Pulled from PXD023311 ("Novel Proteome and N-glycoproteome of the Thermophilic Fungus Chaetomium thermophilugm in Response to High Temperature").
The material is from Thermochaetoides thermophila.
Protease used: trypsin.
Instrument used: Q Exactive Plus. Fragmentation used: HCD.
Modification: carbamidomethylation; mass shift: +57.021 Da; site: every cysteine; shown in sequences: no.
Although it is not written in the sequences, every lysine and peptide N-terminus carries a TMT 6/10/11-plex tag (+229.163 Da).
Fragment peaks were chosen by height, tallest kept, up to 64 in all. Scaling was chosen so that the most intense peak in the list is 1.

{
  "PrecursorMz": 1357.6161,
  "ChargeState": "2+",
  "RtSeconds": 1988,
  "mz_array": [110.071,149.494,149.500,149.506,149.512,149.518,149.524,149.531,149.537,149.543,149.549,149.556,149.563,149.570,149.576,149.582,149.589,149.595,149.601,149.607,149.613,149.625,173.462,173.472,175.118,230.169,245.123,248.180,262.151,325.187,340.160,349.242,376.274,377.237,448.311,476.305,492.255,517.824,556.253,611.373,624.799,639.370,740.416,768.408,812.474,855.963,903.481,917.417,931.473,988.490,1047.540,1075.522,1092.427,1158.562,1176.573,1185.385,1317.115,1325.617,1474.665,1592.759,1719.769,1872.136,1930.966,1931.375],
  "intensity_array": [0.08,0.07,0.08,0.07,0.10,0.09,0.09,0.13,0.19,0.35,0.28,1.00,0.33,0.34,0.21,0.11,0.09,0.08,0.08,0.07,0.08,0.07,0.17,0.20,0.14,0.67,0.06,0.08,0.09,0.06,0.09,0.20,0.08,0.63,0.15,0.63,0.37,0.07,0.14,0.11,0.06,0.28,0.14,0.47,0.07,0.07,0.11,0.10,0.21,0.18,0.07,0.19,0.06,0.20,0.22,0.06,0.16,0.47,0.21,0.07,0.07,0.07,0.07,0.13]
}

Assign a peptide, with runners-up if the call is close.
FVYEYGSTPNQFAFYDFM(ox)SR
Probability correct: 99%

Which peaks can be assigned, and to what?
175.12 y1, 262.15 y2, 556.25 y4, 377.24 b1, 476.31 b2, 639.37 b3, 768.41 b4, 931.47 b5, 988.49 b6, 1075.52 b7, 1176.57 b8, 245.12 y2-NH3, 492.26 y4-CH4SO, 917.42 y7-CH4SO, 1474.67 y12-CH4SO, 1719.77 y15-CH4SO, 1158.56 b8-H2O, 349.24 a1, 448.31 a2, 611.37 a3, 740.42 a4, 903.48 a5, 1325.62 prec-CH4SO++, 340.16 internal-PNQ, 230.17 tag ion

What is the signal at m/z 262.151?
m/z 262.151 is identified as y2, representing the last 2 residues (SR), charge 1+.